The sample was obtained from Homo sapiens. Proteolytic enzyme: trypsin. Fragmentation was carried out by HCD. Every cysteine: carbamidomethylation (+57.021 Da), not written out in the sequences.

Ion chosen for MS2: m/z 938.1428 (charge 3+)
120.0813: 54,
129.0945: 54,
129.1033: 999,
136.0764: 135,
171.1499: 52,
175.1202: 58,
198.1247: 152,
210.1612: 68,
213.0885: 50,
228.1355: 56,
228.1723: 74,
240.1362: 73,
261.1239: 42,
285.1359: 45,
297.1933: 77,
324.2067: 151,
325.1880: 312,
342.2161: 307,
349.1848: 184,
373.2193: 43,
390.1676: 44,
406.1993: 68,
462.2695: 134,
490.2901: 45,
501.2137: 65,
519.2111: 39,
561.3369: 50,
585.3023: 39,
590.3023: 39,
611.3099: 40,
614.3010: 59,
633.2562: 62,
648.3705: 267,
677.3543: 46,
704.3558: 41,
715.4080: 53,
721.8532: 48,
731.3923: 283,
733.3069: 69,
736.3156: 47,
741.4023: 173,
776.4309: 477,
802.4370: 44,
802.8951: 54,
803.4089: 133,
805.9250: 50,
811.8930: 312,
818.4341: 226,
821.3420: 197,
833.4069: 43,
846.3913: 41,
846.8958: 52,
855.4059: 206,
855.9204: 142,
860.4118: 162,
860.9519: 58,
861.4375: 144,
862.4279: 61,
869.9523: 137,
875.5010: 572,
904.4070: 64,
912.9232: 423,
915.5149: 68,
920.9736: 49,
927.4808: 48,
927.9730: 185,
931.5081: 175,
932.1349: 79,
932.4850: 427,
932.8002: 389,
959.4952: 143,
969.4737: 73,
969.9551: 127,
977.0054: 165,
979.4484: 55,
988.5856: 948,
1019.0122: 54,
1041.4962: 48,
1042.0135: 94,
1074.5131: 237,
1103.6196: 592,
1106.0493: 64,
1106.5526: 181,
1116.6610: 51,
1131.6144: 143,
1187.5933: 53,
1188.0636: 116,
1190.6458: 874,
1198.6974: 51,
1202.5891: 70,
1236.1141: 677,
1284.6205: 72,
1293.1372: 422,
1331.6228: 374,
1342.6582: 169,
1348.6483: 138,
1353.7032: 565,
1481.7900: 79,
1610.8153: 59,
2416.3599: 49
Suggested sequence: KVNPYEEVDQEKYSN(+0.98)LVQSVLSSR
Confidence in the match: 99%
Chemical formula: C122H194N32O44
Mass error: +4.9 ppm
Bond coverage: 21 of 23
Protein: Mitochondrial genome maintenance exonuclease 1 (MGME1, Q9BQP7)
Organism: Homo sapiens
Peak assignments:
| m/z | ion |
|---|---|
| 136.0764 | imm(Y) |
| 175.1202 | y1 |
| 210.1612 | b2-H2O |
| 228.1355 | VQ internal |
| 228.1723 | b2 |
| 261.1239 | PY internal |
| 324.2067 | b3-H2O |
| 325.1880 | b3-NH3 |
| 342.2161 | b3 |
| 349.1848 | y3 |
| 390.1676 | PYE internal |
| 462.2695 | y4 |
| 519.2111 | PYEE internal |
| 561.3369 | y5 |
| 585.3023 | b5-NH3 |
| 648.3705 | y6 |
| 677.3543 | y12++ |
| 721.8532 | b12-NH3++ |
| 733.3069 | PYEEVD internal |
| 741.4023 | y13++ |
| 776.4309 | y7 |
| 802.8951 | b13-H2O++ |
| 805.9250 | y14++ |
| 811.8930 | b13++ |
| 846.3913 | b14-H2O++ |
| 846.8958 | b14-NH3++ |
| 855.4059 | b14++ |
| 860.4118 | b7 |
| 860.9519 | y15-H2O++ |
| 861.4375 | y15-NH3++ |
| 862.4279 | y22+++ |
| 869.9523 | y15++ |
| 875.5010 | y8 |
| 904.4070 | b15-NH3++ |
| 912.9232 | b15++ |
| 927.4808 | y16++ |
| 932.1349 | prec-H2O+++ |
| 932.4850 | prec-NH3+++ |
| 959.4952 | b8 |
| 969.4737 | b16++ |
| 977.0054 | y17++ |
| 988.5856 | y9 |
| 1019.0122 | b17++ |
| 1074.5131 | b9 |
| 1103.6196 | y10 |
| 1106.0493 | y19++ |
| 1187.5933 | y20++ |
| 1190.6458 | y11 |
| 1202.5891 | b10 |
| 1236.1141 | y21++ |
| 1284.6205 | y22-NH3++ |
| 1293.1372 | y22++ |
| 1331.6228 | b11 |
| 1342.6582 | y23++ |
| 1353.7032 | y12 |
| 1481.7900 | y13 |
| 1610.8153 | y14 |